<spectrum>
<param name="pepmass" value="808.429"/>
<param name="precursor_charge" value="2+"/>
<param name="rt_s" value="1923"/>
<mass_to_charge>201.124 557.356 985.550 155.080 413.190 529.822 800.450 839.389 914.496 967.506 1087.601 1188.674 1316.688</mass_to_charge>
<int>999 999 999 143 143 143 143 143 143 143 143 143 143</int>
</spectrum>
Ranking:
* LSVETTANQDPLVTK (fairly confident, 90%)
Modified residues: none
Molecular formula: C69H118N18O26
Bond coverage: 6 of 14
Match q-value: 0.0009
Neutral mass: 1614.843 Da
Residues the ladder does not order: L1-S2, E4-T6, Q9-D10, P11-K15
Assigned peaks:
- 201.124: b2
- 557.356: y5
- 800.450: y7
- 914.496: y8
- 967.506: y9-18
- 985.550: y9
- 1316.688: y12

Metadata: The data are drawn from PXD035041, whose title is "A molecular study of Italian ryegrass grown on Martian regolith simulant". This one is from Lolium multiflorum. Tissues lysed with the PreOmics iST kit and BeatBox homogenizer (high intensity for roots), Bradford quantification, 50 µg protein digested; nanoLC (Eksigent NanoLC-425) coupled to TripleTOF 6600+. The digest was prepared with trypsin. Measurements were performed with TripleTOF 6600 as the instrument.